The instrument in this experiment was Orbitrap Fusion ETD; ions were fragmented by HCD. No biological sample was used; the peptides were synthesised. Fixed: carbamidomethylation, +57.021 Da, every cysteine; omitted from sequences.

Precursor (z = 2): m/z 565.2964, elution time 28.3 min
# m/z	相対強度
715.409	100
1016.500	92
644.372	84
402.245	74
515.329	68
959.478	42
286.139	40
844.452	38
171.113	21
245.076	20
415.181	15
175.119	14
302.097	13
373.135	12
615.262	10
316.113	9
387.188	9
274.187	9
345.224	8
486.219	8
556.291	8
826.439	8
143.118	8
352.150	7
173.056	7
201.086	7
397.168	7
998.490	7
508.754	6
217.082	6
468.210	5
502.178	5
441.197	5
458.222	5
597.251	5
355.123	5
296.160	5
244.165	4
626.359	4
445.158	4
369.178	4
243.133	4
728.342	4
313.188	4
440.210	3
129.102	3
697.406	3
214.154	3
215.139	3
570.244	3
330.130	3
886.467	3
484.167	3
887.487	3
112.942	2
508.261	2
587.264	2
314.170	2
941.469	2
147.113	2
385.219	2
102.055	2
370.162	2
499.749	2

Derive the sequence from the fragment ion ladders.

Converting the precursor at m/z 565.2964 (2+) to neutral mass gives 1128.578 Da.

y series, C-terminal end first, starting from the mass of water plus a proton (19.018):
y1 175.119: +156.101 = R
y2 274.187: +99.068 = V
y3 345.224: +71.037 = A
y4 402.245: +57.021 = G
y5 515.329: +113.084 = L/I
y6 644.372: +129.043 = E
y7 715.409: +71.037 = A
y8 844.452: +129.043 = E
y9 959.478: +115.026 = D
y10 1016.500: +57.022 = G
From the end of the y ladder to the whole peptide (MH+): 113.09 = L/I

The b ladder begins at 1.007 (a proton) and is read from the N-terminus:
b2 171.113: +170.106 = a gap consistent with A + V, or G + L/I
b3 286.139: +115.026 = D
b4 415.181: +129.042 = E
b5 486.219: +71.038 = A
b6 615.262: +129.043 = E
b7 728.342: +113.080 = L/I

The peptide in the match is LGDEAELGAVR, at 1128.578 Da by calculation. The mass differences alone cannot distinguish L from I.

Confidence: 99%
Fragment annotation:
immonium E 102.055
a2 143.118
b2 171.113
GD internal 173.056
y1 175.119
EA internal 201.086
EL-CO internal 215.139
DE-CO internal 217.082
EL internal 243.133
DE internal 245.076
y2 274.187
b3 286.139
AEL-H2O internal 296.160
GDE internal 302.097
AEL internal 314.170
DEA internal 316.113
EAE internal 330.130
y3 345.224
GDEA internal 373.135
y4-NH3 385.219
a4 387.188
b4-H2O 397.168
y4 402.245
b4 415.181
DEAE internal 445.158
a5 458.222
b5-H2O 468.210
b5 486.219
y10-H2O++ 499.749
y10++ 508.754
y5 515.329
precursor-H2O++ 556.291
a6 587.264
b6-H2O 597.251
b6 615.262
y6-H2O 626.359
y6 644.372
y7 715.409
b7 728.342
y8-H2O 826.439
y8 844.452
y9-H2O 941.469
y9 959.478
y10-H2O 998.490
y10 1016.500